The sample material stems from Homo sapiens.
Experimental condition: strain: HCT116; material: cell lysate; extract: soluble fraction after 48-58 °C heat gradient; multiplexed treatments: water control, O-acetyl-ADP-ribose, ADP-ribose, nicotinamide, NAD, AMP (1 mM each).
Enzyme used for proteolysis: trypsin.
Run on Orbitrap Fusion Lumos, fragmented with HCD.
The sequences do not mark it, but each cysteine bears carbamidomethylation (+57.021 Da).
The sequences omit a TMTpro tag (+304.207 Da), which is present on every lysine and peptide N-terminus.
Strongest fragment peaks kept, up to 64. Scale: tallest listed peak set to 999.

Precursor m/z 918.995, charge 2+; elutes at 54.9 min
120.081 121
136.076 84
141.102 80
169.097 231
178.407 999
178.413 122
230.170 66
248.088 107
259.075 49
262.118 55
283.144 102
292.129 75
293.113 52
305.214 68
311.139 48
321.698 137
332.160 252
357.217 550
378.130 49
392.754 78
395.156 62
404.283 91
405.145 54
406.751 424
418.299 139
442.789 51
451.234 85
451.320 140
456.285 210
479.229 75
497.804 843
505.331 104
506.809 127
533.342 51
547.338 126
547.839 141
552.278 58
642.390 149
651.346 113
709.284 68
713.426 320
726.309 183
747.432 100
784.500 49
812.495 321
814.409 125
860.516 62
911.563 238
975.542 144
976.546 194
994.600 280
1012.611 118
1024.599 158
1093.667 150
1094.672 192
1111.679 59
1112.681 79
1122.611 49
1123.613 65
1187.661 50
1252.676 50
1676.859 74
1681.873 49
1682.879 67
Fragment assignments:
497.80	b7-H2O++
812.50	b5
713.43	b4
994.60	b7-H2O
332.16	int PAY
911.56	b6
1094.67	b8-H2O 13C
726.31	y6
1093.67	b8-H2O
642.39	b3
547.84	b8-H2O++ 13C
506.81	b7++
547.34	b8-H2O++
120.08	imm F
1012.61	b7
248.09	y2
505.33	b2
404.28	b1
136.08	imm Y
1112.68	b8 13C
479.23	int PAYF
709.28	y6-NH3
305.21	intact tag
395.16	y3
1111.68	b8
784.50	a5
378.13	y3-NH3
Leading candidate: VTHAVVTVPAYFND
Confidence: 99%
Modified residues: only the fixed ones
Intensity explained: 46%
Bond coverage: 10 of 13
Precursor neutral mass: 1835.975 Da